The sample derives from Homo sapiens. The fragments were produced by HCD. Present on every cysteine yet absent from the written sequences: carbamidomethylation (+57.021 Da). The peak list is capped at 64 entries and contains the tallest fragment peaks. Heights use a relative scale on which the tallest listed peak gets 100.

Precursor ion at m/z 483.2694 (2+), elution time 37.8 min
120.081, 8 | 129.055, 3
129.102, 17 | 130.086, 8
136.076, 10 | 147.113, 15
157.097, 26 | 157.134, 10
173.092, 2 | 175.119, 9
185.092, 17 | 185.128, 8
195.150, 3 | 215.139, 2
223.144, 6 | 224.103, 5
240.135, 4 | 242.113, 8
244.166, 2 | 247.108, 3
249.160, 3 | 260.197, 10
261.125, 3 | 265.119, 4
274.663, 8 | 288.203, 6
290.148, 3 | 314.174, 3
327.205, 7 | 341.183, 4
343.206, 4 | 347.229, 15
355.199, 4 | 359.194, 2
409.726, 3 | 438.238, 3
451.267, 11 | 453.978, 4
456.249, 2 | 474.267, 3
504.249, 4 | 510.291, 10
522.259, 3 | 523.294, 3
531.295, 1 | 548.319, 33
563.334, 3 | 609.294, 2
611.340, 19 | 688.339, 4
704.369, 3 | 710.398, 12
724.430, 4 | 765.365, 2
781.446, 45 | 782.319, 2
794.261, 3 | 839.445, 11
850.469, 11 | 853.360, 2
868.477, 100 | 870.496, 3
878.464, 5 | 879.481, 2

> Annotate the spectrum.
y1-H2O (129.102), y1-NH3 (130.086), Imm-Y (136.076), y1 (147.113), a2 (157.097), b2 (185.092), internal-LT (215.139), b3-H2O (224.103), b3 (242.113), internal-TY-H2O (247.108), y2 (260.197), internal-TY (265.119), a4 (327.205), y3 (347.229), b4 (355.199), internal-SGLT (359.194), b5-H2O (438.238), b5 (456.249), p-H2O++ (474.267), y4 (510.291), y5 (611.340), y6 (724.430), y7 (781.446), y8-H2O (850.469), y8 (868.477)

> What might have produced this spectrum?
PSGLTYSLK (very high)